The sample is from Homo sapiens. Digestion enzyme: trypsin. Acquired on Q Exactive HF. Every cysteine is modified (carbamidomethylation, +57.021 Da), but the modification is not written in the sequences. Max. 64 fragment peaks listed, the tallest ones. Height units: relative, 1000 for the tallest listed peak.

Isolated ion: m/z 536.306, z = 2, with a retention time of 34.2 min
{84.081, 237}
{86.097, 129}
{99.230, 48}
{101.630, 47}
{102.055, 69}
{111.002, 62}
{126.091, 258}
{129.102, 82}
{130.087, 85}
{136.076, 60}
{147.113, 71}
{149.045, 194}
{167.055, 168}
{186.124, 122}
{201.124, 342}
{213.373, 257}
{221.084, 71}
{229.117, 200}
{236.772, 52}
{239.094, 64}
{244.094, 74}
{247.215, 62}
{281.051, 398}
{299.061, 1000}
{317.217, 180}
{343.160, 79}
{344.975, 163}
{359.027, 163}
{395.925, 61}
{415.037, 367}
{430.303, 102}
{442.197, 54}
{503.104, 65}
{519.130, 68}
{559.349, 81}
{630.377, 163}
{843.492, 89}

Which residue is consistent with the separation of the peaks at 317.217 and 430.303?
The gap equals 113.086 and corresponds to leucine or isoleucine (L/I), which has a residue mass of 113.084.

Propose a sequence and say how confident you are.
VENVAELK[Acetyl]K - 0.99

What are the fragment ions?
imm K-NH3 (84.081), imm L/I (86.097), imm E (102.055), imm K(ac)-NH3 (126.091), y(1)-H2O (129.102), y(1)-NH3 (130.087), y(1) (147.113), a(2) (201.124), b(2) (229.117), y(2) (317.217), b(3) (343.160), y(3) (430.303), y(4) (559.349), y(5) (630.377), y(7) (843.492)

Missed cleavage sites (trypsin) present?
The peptide contains none.

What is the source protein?
Glycogen phosphorylase, liver form (PYGL, P06737), residues 22 to 30.

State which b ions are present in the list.
b2 and b3.

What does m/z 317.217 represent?
The signal at m/z 317.217 is annotated y(2): the last 2 residues (KK), charge 1+.